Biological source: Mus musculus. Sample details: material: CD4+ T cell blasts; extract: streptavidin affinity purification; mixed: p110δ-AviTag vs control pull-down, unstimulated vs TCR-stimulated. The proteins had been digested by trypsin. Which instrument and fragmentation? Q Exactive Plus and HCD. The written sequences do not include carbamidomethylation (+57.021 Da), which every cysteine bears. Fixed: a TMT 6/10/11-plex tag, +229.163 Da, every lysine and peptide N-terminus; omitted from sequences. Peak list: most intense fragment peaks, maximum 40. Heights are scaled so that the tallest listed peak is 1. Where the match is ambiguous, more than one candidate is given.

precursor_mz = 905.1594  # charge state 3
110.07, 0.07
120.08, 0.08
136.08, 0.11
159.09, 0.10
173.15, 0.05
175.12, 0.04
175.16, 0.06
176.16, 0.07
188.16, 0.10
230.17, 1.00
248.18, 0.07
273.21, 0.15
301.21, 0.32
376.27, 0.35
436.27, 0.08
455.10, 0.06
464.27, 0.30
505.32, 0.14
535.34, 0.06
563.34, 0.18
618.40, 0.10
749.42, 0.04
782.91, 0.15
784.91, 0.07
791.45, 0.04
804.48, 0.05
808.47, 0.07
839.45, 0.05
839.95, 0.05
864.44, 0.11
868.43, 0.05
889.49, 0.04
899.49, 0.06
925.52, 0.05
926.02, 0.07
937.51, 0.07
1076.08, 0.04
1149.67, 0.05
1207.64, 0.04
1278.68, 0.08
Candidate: AYVWDNNKDLVEW(+3.99)LEK - fairly high
Theoretical neutral mass: 2712.4732 Da | Backbone bonds with an ion: 12 of 15 | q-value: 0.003 | Source protein: Acetyl-CoA carboxylase 1 (Acaca, Q5SWU9) | Location: 2260-2275 | Precursor neutral mass: 2712.456 Da | Order not fixed by the main ion series: N6-D9
Peak assignments:
110.07, 0.07 <?>
120.08, 0.08 <?>
136.08, 0.11 <imm(Y)>
159.09, 0.10 <imm(W)>
173.15, 0.05 <?>
175.12, 0.04 <?>
175.16, 0.06 <?>
176.16, 0.07 <?>
188.16, 0.10 <?>
230.17, 1.00 <tag ion>
248.18, 0.07 <?>
273.21, 0.15 <a1>
301.21, 0.32 <b1>
376.27, 0.35 <y1>
436.27, 0.08 <a2>
455.10, 0.06 <?>
464.27, 0.30 <b2>
505.32, 0.14 <y2>
535.34, 0.06 <a3>
563.34, 0.18 <b3>
618.40, 0.10 <y3>
749.42, 0.04 <b4>
782.91, 0.15 <b9^2>
784.91, 0.07 <?>
791.45, 0.04 <y4-17>
804.48, 0.05 <?>
808.47, 0.07 <y4>
839.45, 0.05 <b10^2>
839.95, 0.05 <b10^2 isotope>
864.44, 0.11 <b5>
868.43, 0.05 <?>
889.49, 0.04 <?>
899.49, 0.06 <parent-17^3>
925.52, 0.05 <y11^2>
926.02, 0.07 <y11^2 isotope>
937.51, 0.07 <y5>
1076.08, 0.04 <y13^2>
1149.67, 0.05 <y7>
1207.64, 0.04 <?>
1278.68, 0.08 <?>